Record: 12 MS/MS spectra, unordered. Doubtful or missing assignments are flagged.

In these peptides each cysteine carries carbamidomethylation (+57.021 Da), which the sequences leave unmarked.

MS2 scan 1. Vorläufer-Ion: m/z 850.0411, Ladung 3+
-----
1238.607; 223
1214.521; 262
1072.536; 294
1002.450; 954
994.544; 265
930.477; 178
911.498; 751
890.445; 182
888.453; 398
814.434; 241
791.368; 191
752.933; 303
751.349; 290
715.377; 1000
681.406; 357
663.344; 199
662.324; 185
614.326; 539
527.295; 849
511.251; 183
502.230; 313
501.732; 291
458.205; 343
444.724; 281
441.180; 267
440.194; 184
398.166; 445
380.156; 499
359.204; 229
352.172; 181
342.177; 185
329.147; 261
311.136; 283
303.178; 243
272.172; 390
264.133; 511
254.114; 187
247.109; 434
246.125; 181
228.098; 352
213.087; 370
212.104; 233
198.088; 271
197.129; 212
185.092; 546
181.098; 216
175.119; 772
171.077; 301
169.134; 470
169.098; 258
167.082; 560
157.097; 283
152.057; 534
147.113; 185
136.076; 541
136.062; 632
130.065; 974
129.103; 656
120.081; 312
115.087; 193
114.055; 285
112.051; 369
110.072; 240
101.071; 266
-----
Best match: QYTT[+79.9663]PPHTFTTTT[+79.9663]PVTSPAPSR (0.35); or QYTT[+79.9663]PPHT[+79.9663]FTTTTPVTSPAPSR (0.05); or QYT[+79.9663]TPPHTFTTTT[+79.9663]PVTSPAPSR (0.05); or QYTT[+79.9663]PPHTFT[+79.9663]TTTPVTSPAPSR (0.05); or other (0.50)
Annotated peaks (best match): 175.119 y1, 359.204 y3, 527.295 y5, 614.326 y6, 715.377 y7, 814.434 y8, 911.498 y9, 342.177 y3-NH3, 994.544 y10-H3PO4, 890.445 y17-H3PO4++, 101.071 a1, 264.133 a2, 110.072 imm(H), 120.081 imm(F), 136.076 imm(Y)

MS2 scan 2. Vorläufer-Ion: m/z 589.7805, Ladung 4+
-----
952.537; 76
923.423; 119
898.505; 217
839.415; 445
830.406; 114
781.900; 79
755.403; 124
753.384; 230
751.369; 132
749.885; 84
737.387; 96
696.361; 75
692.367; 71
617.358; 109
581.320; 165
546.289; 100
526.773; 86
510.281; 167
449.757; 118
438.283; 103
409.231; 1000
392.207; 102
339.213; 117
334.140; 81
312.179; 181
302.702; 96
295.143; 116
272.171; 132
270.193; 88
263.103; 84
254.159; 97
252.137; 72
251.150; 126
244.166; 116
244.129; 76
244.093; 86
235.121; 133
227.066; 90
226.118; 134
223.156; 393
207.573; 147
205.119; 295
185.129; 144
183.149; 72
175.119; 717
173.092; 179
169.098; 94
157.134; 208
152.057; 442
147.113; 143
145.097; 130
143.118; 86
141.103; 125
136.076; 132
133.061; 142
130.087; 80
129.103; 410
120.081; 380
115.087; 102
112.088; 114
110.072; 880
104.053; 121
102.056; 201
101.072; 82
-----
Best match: RLS[+79.9663]VSTEPRPGVEDGDATPHR (0.75); or RLSVS[+79.9663]TEPRPGVEDGDATPHR (0.15); or RLSVST[+79.9663]EPRPGVEDGDATPHR (0.10)
Annotated peaks (best match): 175.119 y1, 312.179 y2, 409.231 y3, 205.119 y3++, 510.281 y4, 581.320 y5, 270.193 b2, 392.207 y3-NH3, 339.213 b3-H3PO4, 438.283 b4-H3PO4, 755.403 b7-H3PO4, 753.384 b14-H3PO4++, 781.900 b15-H3PO4++, 839.415 b16-H3PO4++, 145.097 int(AT-CO), 173.092 int(AT), 235.121 int(PH), 244.093 int(GDA), 102.056 imm(E), 110.072 imm(H), 112.088 imm(R-NH3)

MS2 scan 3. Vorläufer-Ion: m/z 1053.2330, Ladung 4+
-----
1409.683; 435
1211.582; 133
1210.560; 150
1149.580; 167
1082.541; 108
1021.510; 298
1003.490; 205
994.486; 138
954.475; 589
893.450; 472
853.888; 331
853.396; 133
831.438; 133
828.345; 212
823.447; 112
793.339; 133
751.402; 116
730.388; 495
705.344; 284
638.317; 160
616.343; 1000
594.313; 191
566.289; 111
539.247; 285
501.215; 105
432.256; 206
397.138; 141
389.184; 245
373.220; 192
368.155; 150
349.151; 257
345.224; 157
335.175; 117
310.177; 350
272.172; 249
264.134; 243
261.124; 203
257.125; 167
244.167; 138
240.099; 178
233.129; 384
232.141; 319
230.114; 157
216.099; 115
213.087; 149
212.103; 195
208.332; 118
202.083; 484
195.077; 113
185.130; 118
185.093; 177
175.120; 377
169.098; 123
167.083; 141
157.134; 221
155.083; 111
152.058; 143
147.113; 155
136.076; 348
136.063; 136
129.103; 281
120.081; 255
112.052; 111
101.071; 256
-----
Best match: SNFSTQYPAS[+79.9663]PPATQVPHNPGGQQQTPYQQYNPSSLGR (0.75); or SNFSTQYPASPPATQVPHNPGGQQQT[+79.9663]PYQQYNPSSLGR (0.05); or other (0.20)
Annotated peaks (best match): 175.120 y1, 232.141 y2, 345.224 y3, 432.256 y4, 616.343 y6, 730.388 y7, 893.450 y8, 1021.510 y9, 1149.580 y10, 1409.683 y12, 705.344 y12++, 202.083 b2, 349.151 b3, 828.345 b7, 1003.490 y9-H2O, 566.289 y10-H2O++, 155.083 int(PG), 167.083 int(PS-H2O), 169.098 int(PA), 185.093 int(PS), 212.103 int(NP), 230.114 int(TQ), 233.129 int(YP-CO), 257.125 int(QQ), 261.124 int(YP), 389.184 int(QYP), 101.071 imm(Q), 120.081 imm(F), 136.076 imm(Y)

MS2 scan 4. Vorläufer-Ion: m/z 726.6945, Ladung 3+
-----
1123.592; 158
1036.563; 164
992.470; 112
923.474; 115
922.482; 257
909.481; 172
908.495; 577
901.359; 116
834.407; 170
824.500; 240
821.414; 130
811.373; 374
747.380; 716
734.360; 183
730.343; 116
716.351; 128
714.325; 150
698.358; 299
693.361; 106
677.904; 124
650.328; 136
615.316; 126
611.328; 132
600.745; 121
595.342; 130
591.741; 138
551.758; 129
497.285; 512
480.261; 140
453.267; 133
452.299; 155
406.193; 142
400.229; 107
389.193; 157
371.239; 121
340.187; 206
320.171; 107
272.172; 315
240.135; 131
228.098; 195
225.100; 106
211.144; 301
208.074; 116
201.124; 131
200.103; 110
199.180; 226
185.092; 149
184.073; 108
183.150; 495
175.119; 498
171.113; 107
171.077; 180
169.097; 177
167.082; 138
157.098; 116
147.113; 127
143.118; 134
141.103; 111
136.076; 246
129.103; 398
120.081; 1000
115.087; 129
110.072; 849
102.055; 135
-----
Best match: RLS[+79.9663]ITTLGLSGTSPSASFM[+15.9949]R (0.80); or RLSIT[+79.9663]TLGLSGTSPSASFM[+15.9949]R (0.05); or other (0.15)
Annotated peaks (best match): 175.119 y1, 714.325 y6, 811.373 y7, 406.193 y7++, 922.482 b8, 650.328 y6-CH4SO, 747.380 y7-CH4SO, 834.407 y8-CH4SO, 452.299 b4-H3PO4, 734.360 b6-H2O, 824.500 b8-H3PO4, 120.081 imm(F)

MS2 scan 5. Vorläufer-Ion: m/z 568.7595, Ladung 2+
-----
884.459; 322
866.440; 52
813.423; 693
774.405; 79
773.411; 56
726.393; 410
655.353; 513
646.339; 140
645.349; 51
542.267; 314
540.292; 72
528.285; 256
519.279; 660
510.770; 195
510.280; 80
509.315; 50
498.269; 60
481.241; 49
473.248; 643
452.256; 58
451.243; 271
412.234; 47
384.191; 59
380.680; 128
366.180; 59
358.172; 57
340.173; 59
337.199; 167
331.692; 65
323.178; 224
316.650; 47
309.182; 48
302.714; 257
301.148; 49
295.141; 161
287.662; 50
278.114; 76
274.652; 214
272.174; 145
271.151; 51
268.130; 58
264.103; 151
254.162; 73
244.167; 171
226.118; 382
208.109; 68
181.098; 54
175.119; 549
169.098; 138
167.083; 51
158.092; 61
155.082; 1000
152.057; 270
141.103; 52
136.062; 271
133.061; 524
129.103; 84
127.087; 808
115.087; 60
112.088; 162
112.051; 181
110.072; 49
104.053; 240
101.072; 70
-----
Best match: GPASAIS[+79.9663]PSNR (0.99)
Annotated peaks: 175.119 y1, 473.248 y4, 155.082 b2, 226.118 b3, 384.191 b5, 158.092 y1-NH3, 271.151 y2-H2O, 542.267 y5-H3PO4, 655.353 y6-H3PO4, 726.393 y7-H3PO4, 813.423 y8-H3PO4, 884.459 y9-H3PO4, 208.109 b3-H2O, 295.141 b4-H2O, 366.180 b5-H2O, 127.087 a2, 141.103 int(PA-CO), 169.098 int(PA), 112.088 imm(R-NH3)

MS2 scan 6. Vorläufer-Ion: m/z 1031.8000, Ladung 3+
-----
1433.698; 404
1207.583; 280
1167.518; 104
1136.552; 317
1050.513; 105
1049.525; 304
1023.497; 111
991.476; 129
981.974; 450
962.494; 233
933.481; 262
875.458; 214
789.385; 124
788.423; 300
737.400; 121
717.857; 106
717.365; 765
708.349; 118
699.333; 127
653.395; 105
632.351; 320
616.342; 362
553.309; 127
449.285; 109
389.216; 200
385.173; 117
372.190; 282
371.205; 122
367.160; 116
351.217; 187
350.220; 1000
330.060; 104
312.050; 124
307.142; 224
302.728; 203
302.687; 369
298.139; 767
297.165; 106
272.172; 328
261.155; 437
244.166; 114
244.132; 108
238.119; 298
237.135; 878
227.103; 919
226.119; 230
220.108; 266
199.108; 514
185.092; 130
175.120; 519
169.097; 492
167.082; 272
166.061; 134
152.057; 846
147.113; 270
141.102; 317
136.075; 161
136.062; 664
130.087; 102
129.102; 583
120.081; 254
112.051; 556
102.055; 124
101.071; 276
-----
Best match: VHLVGDSNSNSGSAS[+79.9663]PAPEASSSSATGGIQNK (0.45); or VHLVGDSNSNS[+79.9663]GSASPAPEASSSSATGGIQNK (0.15); or VHLVGDS[+79.9663]NSNSGSASPAPEASSSSATGGIQNK (0.10); or VHLVGDSNSNSGS[+79.9663]ASPAPEASSSSATGGIQNK (0.10)
Annotated peaks (best match): 147.113 y1, 261.155 y2, 389.216 y3, 616.342 y6, 788.423 y8, 875.458 y9, 962.494 y10, 1049.525 y11, 1136.552 y12, 1207.583 y13, 1433.698 y15, 237.135 b2, 350.220 b3, 449.285 b4, 1023.497 b10, 1167.518 b12, 129.102 y1-H2O, 130.087 y1-NH3, 244.132 y2-NH3, 371.205 y3-H2O, 372.190 y3-NH3, 708.349 y15-H2O++, 298.139 int(APE), 385.173 int(PEAS), 101.071 imm(Q), 102.055 imm(E)

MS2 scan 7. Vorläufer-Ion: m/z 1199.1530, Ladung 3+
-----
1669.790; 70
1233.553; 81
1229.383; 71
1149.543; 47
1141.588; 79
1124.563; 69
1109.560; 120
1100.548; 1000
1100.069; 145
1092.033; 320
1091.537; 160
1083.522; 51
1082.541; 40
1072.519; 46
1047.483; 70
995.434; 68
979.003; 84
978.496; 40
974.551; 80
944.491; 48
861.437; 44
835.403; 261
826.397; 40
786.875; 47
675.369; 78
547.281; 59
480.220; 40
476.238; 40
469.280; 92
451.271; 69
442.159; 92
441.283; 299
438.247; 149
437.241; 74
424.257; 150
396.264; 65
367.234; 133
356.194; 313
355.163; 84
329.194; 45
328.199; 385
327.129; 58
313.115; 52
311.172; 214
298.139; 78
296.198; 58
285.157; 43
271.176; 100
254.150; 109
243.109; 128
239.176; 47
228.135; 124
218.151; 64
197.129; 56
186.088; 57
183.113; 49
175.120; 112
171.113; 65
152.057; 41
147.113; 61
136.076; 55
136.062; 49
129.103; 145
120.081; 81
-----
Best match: LGGAGLPGGDDEEDS[+79.9663]DDDMPPLEGEGEADKAEEAK (0.90)
Annotated peaks: 147.113 y1, 218.151 y2, 476.238 y4, 547.281 y5, 675.369 y6, 861.437 y8, 1233.553 y12, 786.875 y15++, 1669.790 y16, 835.403 y16++, 171.113 b2, 228.135 b3, 356.194 b5, 469.280 b6, 129.103 y1-H2O, 826.397 y16-H2O++, 451.271 b6-H2O, 328.199 a5, 441.283 a6, 186.088 int(GGA), 243.109 int(GGAG), 327.129 int(PGGD), 437.241 int(PPLE), 442.159 int(PGGDD)

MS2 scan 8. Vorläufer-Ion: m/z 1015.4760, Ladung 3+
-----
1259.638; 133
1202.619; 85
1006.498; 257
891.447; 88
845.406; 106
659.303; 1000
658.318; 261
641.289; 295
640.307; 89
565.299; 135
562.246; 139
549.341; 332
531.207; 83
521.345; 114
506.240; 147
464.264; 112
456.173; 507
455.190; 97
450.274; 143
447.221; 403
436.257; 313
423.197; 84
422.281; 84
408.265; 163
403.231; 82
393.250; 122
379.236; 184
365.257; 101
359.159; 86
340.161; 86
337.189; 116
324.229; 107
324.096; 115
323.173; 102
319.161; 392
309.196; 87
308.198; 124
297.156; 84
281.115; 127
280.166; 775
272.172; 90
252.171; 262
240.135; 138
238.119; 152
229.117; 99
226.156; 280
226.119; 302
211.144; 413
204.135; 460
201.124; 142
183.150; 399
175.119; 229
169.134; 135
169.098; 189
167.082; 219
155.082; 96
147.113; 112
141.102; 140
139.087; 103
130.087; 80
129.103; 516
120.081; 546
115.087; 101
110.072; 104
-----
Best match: IPGPGHGQFPM[+15.9949]PAS[+79.9663]PAFGPVPTSAADFAAR (0.60); or other (0.40)
Annotated peaks: 175.119 y1, 464.264 y4, 1006.498 y10, 1202.619 y12, 1259.638 y13, 211.144 b2, 891.447 b9, 183.150 a2, 110.072 imm(H), 120.081 imm(F)

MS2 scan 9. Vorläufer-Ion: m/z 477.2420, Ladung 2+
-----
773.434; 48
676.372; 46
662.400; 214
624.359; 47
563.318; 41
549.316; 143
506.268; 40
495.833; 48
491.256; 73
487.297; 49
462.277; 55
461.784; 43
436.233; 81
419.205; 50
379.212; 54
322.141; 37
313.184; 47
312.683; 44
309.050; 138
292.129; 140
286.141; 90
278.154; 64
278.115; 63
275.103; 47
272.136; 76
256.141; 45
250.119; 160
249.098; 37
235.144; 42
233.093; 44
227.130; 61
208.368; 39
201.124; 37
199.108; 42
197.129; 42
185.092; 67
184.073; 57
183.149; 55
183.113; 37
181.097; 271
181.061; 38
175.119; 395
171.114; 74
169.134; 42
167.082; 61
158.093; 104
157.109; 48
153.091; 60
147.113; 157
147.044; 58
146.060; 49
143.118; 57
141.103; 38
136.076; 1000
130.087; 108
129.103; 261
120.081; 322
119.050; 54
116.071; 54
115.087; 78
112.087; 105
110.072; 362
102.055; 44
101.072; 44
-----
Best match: NYGLDLMK (0.99)
Annotated peaks: 147.113 y1, 278.154 y2, 506.268 y4, 676.372 y6, 278.115 b2, 129.103 y1-H2O, 130.087 y1-NH3, 250.119 a2, 286.141 int(GLD), 136.076 imm(Y)

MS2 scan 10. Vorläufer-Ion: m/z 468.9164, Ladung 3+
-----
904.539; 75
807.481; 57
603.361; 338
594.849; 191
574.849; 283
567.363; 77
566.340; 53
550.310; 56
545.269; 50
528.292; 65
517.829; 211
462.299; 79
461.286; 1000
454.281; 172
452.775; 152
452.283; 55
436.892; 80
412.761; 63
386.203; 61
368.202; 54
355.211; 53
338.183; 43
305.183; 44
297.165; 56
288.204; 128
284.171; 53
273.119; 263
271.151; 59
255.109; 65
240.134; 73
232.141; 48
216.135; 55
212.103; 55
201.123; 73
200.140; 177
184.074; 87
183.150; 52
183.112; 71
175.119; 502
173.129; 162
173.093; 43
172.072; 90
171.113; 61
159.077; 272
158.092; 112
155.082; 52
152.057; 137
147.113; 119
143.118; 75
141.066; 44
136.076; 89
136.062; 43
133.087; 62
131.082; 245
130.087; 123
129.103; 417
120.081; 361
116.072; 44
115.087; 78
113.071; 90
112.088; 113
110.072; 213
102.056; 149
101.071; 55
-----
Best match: TGNLPTRLPS[+79.9663]LR (0.98)
Annotated peaks: 175.119 y1, 288.204 y2, 159.077 b2, 273.119 b3, 386.203 b4, 158.092 y1-NH3, 454.281 y4-H3PO4, 567.363 y5-H3PO4, 412.761 y7-H3PO4++, 461.286 y8-H3PO4++, 517.829 y9-H3PO4++, 574.849 y10-H3PO4++, 603.361 y11-H3PO4++, 141.066 b2-H2O, 255.109 b3-H2O, 131.082 a2, 172.072 int(GN), 355.211 int(PTR), 112.088 imm(R-NH3)

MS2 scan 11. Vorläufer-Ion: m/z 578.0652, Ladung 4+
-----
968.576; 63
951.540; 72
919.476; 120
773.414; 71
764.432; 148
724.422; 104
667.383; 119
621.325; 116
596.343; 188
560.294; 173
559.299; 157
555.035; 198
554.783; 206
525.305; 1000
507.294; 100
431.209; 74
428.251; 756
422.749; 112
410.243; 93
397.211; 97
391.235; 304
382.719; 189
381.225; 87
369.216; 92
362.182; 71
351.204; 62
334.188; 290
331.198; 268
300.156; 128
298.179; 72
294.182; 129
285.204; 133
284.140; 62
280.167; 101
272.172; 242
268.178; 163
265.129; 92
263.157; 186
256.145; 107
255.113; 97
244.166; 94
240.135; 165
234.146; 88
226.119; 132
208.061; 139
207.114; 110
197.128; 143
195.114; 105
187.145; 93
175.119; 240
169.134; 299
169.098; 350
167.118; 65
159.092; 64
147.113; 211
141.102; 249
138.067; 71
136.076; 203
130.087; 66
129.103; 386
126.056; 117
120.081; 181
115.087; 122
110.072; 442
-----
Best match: KRPSTAT[+79.9663]LNKPVTAPAAPPPSK (0.40); or KRPS[+79.9663]TATLNKPVTAPAAPPPSK (0.35); or KRPST[+79.9663]ATLNKPVTAPAAPPPSK (0.25)
Annotated peaks (best match): 147.113 y1, 234.146 y2, 331.198 y3, 428.251 y4, 525.305 y5, 263.157 y5++, 596.343 y6, 667.383 y7, 764.432 y8, 382.719 y8++, 285.204 b2, 773.414 b14++, 129.103 y1-H2O, 130.087 y1-NH3, 410.243 y4-H2O, 507.294 y5-H2O, 268.178 b2-NH3, 951.540 b9-H3PO4, 240.135 int(APA), 280.167 int(PVT-H2O), 298.179 int(PVT), 369.216 int(PVTA)

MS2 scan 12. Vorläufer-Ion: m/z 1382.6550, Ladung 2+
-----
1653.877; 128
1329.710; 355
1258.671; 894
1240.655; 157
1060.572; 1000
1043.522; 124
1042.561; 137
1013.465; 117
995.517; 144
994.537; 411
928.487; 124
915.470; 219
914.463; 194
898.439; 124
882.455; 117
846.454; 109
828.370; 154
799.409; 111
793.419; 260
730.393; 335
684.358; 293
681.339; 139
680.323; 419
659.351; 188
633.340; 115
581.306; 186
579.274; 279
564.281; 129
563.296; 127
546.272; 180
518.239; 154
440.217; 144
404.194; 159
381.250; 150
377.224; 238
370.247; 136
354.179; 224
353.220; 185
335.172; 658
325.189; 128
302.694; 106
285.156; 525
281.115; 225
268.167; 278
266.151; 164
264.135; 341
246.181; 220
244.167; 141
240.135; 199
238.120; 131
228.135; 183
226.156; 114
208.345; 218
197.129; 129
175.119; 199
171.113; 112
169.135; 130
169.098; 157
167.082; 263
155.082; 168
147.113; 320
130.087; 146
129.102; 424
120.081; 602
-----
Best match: LNGINS[+79.9663]PPAS[+79.9663]PNLAPTPGLLTSDMVK (0.99)
Annotated peaks: 147.113 y1, 246.181 y2, 377.224 y3, 579.274 y5, 680.323 y6, 793.419 y7, 1060.572 y10, 1258.671 y12, 1329.710 y13, 1653.877 y16, 1043.522 y20++, 228.135 b2, 285.156 b3, 129.102 y1-H2O, 130.087 y1-NH3, 1042.561 y10-H2O, 1240.655 y12-H2O, 994.537 y20-H3PO4++, 581.306 b6-H3PO4, 846.454 b9-H3PO4, 155.082 int(PG), 169.098 int(PA), 171.113 int(GI), 266.151 int(PPA), 268.167 int(PGL), 325.189 int(PNL), 381.250 int(PGLL)

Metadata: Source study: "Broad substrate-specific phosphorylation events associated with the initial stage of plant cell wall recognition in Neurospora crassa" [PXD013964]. Sample origin: Neurospora crassa. The enzyme used for digestion was trypsin. Instrument = Q Exactive.